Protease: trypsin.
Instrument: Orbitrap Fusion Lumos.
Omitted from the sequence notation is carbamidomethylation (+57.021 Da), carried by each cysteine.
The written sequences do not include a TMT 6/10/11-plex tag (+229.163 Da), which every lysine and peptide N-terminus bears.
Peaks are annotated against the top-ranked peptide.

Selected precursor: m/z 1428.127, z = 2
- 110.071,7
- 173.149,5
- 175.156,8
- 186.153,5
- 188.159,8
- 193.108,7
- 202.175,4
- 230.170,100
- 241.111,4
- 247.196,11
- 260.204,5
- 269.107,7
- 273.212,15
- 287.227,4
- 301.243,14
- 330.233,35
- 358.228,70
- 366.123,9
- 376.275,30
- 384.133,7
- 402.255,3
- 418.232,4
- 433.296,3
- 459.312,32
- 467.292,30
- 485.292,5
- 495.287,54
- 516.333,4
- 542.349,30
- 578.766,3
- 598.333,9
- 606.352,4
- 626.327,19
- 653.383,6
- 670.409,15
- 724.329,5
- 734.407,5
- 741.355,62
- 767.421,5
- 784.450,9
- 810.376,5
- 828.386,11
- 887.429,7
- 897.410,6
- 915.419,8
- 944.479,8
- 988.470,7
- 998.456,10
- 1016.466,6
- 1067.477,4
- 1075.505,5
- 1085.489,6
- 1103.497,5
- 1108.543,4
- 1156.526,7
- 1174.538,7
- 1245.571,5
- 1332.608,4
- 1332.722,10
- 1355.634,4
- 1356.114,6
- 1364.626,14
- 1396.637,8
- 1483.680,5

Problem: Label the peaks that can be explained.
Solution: [(376.275, "y1"), (358.228, "b1"), (495.287, "b2"), (626.327, "b3"), (741.355, "b4"), (828.386, "b5"), (915.419, "b6"), (1016.466, "b7"), (1103.497, "b8"), (1174.538, "b9"), (1245.571, "b10"), (1332.608, "b11"), (459.312, "y2-CH4SO"), (606.352, "y3-CH4SO"), (734.407, "y4-CH4SO"), (724.329, "b4-NH3"), (810.376, "b5-H2O"), (897.410, "b6-H2O"), (998.456, "b7-H2O"), (1085.489, "b8-H2O"), (1156.526, "b9-H2O"), (330.233, "a1"), (467.292, "a2"), (598.333, "a3"), (887.429, "a6"), (988.470, "a7"), (1075.505, "a8"), (241.111, "internal HM-CO"), (269.107, "internal HM"), (384.133, "internal HMD"), (110.071, "H immonium"), (230.170, "cleaved tag")]

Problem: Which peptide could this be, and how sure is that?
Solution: QHMDSSTSAASSSNYCNQM[Oxidation]M[Oxidation]K
Probability correct: 99%

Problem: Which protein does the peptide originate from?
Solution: Ribonuclease pancreatic (RNASE1, P61823, Bos taurus), residues 37 to 57.